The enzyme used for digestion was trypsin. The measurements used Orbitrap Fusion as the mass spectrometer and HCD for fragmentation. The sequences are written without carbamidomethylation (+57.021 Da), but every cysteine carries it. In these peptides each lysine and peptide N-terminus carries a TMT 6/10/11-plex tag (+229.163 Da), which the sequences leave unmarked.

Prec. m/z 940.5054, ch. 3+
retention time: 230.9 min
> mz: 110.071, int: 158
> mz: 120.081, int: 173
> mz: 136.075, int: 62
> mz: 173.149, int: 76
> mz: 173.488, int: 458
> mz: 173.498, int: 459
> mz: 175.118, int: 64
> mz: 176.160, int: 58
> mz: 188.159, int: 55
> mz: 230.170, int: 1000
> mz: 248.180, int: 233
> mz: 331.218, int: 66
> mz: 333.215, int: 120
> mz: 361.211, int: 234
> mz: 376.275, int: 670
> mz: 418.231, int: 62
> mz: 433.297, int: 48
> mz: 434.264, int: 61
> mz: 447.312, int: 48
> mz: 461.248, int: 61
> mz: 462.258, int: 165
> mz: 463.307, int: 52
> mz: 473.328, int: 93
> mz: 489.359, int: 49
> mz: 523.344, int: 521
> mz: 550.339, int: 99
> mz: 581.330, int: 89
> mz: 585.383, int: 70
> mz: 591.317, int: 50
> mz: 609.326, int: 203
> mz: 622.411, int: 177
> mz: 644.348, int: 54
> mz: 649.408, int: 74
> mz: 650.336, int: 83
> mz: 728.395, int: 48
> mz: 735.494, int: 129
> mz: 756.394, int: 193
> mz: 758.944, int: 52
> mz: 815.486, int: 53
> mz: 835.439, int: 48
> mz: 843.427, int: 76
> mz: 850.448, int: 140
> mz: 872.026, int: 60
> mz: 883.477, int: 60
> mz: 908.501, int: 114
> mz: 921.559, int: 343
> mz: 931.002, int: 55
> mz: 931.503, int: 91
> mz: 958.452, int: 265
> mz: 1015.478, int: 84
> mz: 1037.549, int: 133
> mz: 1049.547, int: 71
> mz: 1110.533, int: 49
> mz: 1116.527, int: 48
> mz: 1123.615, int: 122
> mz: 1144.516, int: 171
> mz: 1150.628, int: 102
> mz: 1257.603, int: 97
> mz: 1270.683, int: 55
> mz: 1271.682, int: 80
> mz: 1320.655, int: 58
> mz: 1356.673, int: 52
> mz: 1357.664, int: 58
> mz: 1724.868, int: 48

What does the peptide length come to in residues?
A total of 22 residues.

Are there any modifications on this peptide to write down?
Nope.

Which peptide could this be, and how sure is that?
TFGDTVAQVGDVLHLECVVSSK
Estimated probability: 99%
Alternative assignments: none found

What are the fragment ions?
mz,ion
376.275,y_1
463.307,y_2
550.339,y_3
649.408,y_4
908.501,y_6
1037.549,y_7
1150.628,y_8
644.348,y_9++
331.218,b_1
650.336,b_4
850.448,b_6
1049.547,b_8
1320.655,b_11
835.439,b_14++
883.477,b_15-NH3++
110.071,imm H
120.081,imm F
230.170,cleaved tag
Likely co-fragmented peptide: MTFFSDGELVFK/2 at m/z 940.00, with b_2 462.258, y_2 523.344, b_3 609.326, y_3 622.411, y_4 735.494, b_4 756.394, b_5 843.427, y_6 921.559, b_6 958.452, b_7 1015.478, y_8 1123.615, b_8 1144.516, b_9 1257.603, y_9 1270.683, b_10 1356.673